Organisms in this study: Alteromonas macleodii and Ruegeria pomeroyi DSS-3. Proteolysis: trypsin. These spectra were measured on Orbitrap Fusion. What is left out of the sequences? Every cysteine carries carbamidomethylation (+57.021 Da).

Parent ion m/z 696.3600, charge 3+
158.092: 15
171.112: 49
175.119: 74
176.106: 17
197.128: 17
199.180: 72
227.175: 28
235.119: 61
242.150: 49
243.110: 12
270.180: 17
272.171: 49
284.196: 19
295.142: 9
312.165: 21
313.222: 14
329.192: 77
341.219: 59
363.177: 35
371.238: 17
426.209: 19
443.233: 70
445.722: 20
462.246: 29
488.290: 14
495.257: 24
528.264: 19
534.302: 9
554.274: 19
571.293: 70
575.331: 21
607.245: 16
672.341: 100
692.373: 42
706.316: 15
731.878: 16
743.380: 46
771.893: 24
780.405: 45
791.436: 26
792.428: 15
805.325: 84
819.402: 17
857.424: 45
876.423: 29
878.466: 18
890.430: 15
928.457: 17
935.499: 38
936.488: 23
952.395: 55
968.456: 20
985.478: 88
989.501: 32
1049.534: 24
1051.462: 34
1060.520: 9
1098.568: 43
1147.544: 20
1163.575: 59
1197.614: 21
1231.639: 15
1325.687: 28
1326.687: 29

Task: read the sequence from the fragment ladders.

The neutral mass calculated from the precursor m/z 696.3600 and charge 3+ is 2086.058 Da.

y-ion ladder, read starting at the C-terminus, from H2O plus a proton (19.018):
y1 175.119: +156.101 = R
y3 329.192: +154.073 = a gap consistent with G + P
y4 443.233: +114.041 = N
y5 571.293: +128.060 = Q
y6 672.341: +101.048 = T
y7 743.380: +71.039 = A
y8 857.424: +114.044 = N
y9 928.457: +71.033 = A
y10 985.478: +57.021 = G
y11 1098.568: +113.090 = L/I
y13 1325.687: +227.119 = a gap consistent with A + R, or L/I + N, or Q + V
The whole peptide (MH+) lies 761.38 above the last y ion, matching residues left unassigned

b ions in order from the N-terminus, measured from a proton (1.007):
b2 171.112: +170.105 = a gap consistent with A + V, or G + L/I
b3 284.196: +113.084 = L/I
b5 528.264: +244.068 = a gap consistent with D + E
b 890.430: +362.166 = residues left unassigned
b 989.501: +99.071 = V

Joining the ladders at b 528.264 and y 1325.687: 234.12 = a gap consistent with H + P
Joining the ladders at b 890.430 and y 1325.687: 128.04 = Q

The steps fix [gap 170.105]L[gap 244.068][gap 234.12]QVLGANATQN[gap 154.073]R, where a mass stands for residues that they leave open. L stands for leucine or isoleucine, which have the same mass.

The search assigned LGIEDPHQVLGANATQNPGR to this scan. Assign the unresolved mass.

The gap of 170.105 is LG, calculated 170.106.
The gap of 244.068 is ED, calculated 244.070.
The gap of 234.12 is PH, calculated 234.112.
The gap of 154.073 is PG, calculated 154.074.
Calculated mass 2086.056 Da; observed 2086.058 Da.

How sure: confident, 99%
Fragment matches:
- 158.092: y_1-NH3
- 171.112: b_2
- 175.119: y_1
- 235.119: internal PH
- 243.110: internal QN
- 270.180: internal VLG
- 284.196: b_3
- 312.165: y_3-NH3
- 329.192: y_3
- 363.177: internal PHQ
- 426.209: y_4-NH3
- 443.233: y_4
- 445.722: b_8 2+
- 462.246: internal PHQV
- 495.257: b_9 2+
- 528.264: b_5
- 571.293: y_5
- 575.331: internal PHQVL
- 672.341: y_6
- 731.878: y_14 2+
- 743.380: y_7
- 771.893: y_15-NH3 2+
- 780.405: y_15 2+
- 857.424: y_8
- 890.430: b_8
- 928.457: y_9
- 968.456: y_10-NH3
- 985.478: y_10
- 989.501: b_9
- 1098.568: y_11
- 1325.687: y_13
- 1326.687: b_13-H2O
Probable second peptide in the scan: AAVVVFPGSNCDR (2+), giving b_3 242.150, b_4 341.219, y_7 805.325, y_8 952.395, y_9 1051.462